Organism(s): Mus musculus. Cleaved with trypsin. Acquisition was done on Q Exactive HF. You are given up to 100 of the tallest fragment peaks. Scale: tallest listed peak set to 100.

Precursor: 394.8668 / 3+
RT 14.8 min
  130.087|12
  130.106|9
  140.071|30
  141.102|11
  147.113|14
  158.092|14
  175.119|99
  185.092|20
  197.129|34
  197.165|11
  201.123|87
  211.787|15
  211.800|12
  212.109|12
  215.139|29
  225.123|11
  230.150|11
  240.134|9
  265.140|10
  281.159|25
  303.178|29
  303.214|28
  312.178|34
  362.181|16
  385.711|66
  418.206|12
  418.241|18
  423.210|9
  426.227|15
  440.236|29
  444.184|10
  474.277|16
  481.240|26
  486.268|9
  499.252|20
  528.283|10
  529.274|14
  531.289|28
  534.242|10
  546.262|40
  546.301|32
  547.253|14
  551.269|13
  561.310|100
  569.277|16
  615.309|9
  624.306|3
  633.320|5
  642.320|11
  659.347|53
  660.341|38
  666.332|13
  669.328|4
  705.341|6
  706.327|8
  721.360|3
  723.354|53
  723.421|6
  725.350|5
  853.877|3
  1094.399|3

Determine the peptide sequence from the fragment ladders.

The neutral mass of the precursor (m/z 394.8668, 3+) is 1181.579 Da.

Starting from water plus a proton (19.018), the y series reads from the C-terminus:
y1 175.119: +156.101 = R
y2 312.178: +137.059 = H
y3 440.236: +128.058 = Q
y4 569.277: +129.041 = E
y5 666.332: +97.055 = P
y6 723.354: +57.022 = G
Remainder from the last y ion to MH+: 459.23 = an open gap

So far the sequence reads [459.23 Da]GPEQHR, with masses in place of the unread parts.

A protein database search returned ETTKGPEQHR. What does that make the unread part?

459.23 Da is ETTK, whose residues add up to 459.233.
Calculated mass 1181.579 Da; observed 1181.579 Da.

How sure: 99%
Fragment matches: 175.119 [y1], 723.354 [y6], 312.178 [y2], 440.236 [y3], 499.252 [b5-H2O], 362.181 [y6(2+)], 569.277 [y4], 426.227 [y7(2+)], 158.092 [y1-NH3], 666.332 [y5], 551.269 [y4-H2O], 212.109 [y3-NH3(2+)], 423.210 [y3-NH3], 706.327 [y6-NH3], 705.341 [y6-H2O], 725.350 [b7-H2O]